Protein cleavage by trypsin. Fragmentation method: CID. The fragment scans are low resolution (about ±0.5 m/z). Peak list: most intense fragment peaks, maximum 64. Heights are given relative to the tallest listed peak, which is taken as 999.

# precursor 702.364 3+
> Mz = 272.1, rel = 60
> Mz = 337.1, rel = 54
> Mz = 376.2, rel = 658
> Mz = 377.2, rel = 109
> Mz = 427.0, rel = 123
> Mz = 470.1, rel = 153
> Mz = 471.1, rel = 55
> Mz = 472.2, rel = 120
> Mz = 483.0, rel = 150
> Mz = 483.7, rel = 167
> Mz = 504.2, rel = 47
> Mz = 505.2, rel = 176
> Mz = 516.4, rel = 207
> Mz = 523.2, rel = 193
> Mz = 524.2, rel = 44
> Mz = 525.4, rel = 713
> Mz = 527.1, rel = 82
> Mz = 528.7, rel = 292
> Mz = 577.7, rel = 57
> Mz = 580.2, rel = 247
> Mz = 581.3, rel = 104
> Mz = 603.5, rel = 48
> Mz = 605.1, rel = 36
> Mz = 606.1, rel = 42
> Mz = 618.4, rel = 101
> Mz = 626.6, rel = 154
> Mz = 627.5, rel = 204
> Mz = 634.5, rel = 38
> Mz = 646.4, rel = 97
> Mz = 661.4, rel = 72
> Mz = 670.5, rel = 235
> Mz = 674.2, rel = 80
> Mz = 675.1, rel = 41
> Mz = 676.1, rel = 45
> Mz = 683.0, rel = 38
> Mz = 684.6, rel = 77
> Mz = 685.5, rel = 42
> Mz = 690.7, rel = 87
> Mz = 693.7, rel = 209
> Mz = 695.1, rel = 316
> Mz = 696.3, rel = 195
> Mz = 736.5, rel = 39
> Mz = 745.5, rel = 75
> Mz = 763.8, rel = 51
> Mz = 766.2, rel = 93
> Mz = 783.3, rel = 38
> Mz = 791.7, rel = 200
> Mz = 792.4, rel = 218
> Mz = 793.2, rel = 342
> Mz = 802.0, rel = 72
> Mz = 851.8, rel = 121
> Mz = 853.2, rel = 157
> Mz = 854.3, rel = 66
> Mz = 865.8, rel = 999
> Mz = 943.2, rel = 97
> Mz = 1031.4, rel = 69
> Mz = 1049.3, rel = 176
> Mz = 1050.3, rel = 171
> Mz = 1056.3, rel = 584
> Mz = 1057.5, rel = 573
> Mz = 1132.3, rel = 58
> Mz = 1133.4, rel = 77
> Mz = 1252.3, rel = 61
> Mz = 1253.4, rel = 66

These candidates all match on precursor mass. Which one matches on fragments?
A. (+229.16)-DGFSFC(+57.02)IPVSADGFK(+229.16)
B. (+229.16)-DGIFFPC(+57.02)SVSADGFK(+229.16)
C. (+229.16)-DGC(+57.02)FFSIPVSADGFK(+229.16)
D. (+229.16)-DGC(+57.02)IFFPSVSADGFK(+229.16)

(+229.16)-DGFSFC(+57.02)IPVSADGFK(+229.16), labeled A. b and y ions with a match: 14 for A, 8 for B, 12 for C and 9 for D.

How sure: near certain, 99%
Peak labels:
376.2 → y1
377.2 → y1 isotope
427.0 → y6++
472.2 → b6++
505.2 → y2-H2O
523.2 → y2
524.2 → y2 isotope
525.4 → y8++
528.7 → b7++
580.2 → y3
581.3 → y3 isotope
626.6 → b9++
670.5 → b10++
695.1 → y4
766.2 → y5
783.3 → b5
791.7 → b13++
853.2 → y6
854.3 → y6 isotope
865.8 → b14++
943.2 → b6
1031.4 → y8-H2O
1049.3 → y8
1056.3 → b7
1252.3 → b9